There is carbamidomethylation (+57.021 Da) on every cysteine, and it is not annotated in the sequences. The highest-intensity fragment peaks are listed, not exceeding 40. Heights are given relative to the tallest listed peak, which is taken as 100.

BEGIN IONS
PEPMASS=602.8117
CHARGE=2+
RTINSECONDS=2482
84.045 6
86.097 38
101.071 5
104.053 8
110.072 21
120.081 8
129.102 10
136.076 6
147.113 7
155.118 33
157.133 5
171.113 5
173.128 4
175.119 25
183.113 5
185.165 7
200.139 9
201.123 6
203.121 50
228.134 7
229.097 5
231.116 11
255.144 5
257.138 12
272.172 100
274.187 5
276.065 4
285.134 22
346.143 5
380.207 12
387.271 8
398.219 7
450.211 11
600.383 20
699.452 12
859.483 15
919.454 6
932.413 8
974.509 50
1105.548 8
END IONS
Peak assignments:
- 175.119: y1 +R
- 274.187: y2 +V
- 387.271: y3 +L
- 600.383: y5 +NV
- 699.452: y6 +V
- 859.483: y7 +C
- 974.509: y8 +D
- 1105.548: y9 +M
- 231.116: b2 +VM
- 346.143: b3 +D
- 203.121: a2
- 276.065: internal DC
- 86.097: immonium L/I
- 104.053: immonium M
Best hit: VMDCVNVLVR
Match confidence: very high
Mods: only the fixed ones; Chemical formula: C50H89N15O15S2; Matched intensity: 44%; Residues the ladder does not order: N6-V7

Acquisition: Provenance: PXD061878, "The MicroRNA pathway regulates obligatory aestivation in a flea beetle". Sample organism: Psylliodes chrysocephalus. Recorded for this sample: material: whole body, adult females (pool of 4). Digestion protease: trypsin. Spectra were acquired by HCD fragmentation; the instrument was Q Exactive.